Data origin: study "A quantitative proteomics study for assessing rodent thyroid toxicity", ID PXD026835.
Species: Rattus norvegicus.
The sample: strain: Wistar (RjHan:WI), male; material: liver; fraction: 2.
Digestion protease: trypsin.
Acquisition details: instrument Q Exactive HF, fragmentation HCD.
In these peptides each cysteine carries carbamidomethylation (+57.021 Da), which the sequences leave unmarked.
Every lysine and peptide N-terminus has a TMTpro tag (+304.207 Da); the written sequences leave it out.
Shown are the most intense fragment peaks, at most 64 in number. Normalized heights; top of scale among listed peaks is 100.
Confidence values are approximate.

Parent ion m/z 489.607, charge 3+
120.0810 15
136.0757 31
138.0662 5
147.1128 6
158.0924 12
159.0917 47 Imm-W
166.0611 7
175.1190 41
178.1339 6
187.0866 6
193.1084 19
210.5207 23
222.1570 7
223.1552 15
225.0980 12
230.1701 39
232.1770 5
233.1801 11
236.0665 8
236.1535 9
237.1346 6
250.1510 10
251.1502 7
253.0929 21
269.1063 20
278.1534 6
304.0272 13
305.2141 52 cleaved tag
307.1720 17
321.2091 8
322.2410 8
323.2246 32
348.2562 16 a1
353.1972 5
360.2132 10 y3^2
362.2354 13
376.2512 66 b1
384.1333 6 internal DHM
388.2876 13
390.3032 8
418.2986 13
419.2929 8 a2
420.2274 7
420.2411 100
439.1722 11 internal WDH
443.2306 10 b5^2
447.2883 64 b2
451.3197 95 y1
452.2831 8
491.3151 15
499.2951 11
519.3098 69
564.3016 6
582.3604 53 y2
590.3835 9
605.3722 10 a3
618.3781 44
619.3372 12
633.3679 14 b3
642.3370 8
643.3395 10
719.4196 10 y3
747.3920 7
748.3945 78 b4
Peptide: AAWDHMK, probability 0.99
PTMs: only the fixed ones
Calculated mass: 1465.7997 Da
Explained intensity: 41%
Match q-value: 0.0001
Source protein: Peroxisomal multifunctional enzyme type 2 (Hsd17b4, P97852)
Residues: 133-139
Organism: Rattus norvegicus
Observed mass: 1465.799 Da